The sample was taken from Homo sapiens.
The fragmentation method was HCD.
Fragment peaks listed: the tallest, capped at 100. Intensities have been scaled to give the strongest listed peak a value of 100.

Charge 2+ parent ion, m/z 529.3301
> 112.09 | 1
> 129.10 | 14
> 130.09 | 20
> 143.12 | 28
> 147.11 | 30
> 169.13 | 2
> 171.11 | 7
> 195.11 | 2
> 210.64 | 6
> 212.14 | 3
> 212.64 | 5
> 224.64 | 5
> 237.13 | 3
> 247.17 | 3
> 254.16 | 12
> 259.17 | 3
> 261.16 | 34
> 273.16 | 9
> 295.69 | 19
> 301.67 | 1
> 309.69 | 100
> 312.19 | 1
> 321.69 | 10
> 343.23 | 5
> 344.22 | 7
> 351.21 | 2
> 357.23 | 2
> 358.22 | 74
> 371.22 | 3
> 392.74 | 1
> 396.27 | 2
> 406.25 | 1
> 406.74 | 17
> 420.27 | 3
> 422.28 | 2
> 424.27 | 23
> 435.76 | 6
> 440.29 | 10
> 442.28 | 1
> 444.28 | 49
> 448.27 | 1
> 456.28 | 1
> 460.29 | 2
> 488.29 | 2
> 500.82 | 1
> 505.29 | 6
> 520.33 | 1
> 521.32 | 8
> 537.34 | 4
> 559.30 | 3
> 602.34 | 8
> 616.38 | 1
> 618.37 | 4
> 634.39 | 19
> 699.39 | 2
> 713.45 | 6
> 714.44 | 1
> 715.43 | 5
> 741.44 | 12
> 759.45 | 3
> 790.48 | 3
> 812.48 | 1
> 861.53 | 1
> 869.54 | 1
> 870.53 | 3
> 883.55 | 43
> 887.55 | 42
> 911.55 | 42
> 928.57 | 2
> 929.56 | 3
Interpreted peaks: y1 +K 147.11, y3 +PV 343.23, y4 +P 440.29, y5 +P 537.34, y6 +P 634.39, y8 +PR 887.55, y8 2+ 444.28, y9 2+ +L 500.82, b2 +GL 171.11, b4 +PR 424.27, b5 +P 521.32, b5 2+ 261.16, b6 +P 618.37, b6 2+ 309.69, b7 +P 715.43, b7 2+ 358.22, b8 +P 812.48, b8 2+ 406.74, b9 +V 911.55, b9 2+ 456.28, y1-H2O 129.10, y1-NH3 130.09, y4-H2O 422.28, y8-NH3 870.53, y8-NH3 2+ 435.76, a2 143.12, a4 396.27, a9 883.55, prec-H2O 2+ 520.33, PP internal 195.11, PR internal 254.16, PRP internal 351.21, PRPP internal 448.27, PPPPV internal 488.29, Imm-R-NH3 112.09
First choice: GLPRPPPPVK
Reliability: secure
Modifications: none
Formula: C50H84N14O11
Calculated mass: 1056.6444 Da
Error: +1.2 ppm
Matched intensity: 81%
Cleavages seen: 8 of 9
From protein: Xaa-Arg dipeptidase (PM20D2, Q8IYS1)
Protein positions: 146-155
Species: Homo sapiens
Precursor neutral mass: 1056.646 Da
Residues the ladder does not order: P3-R4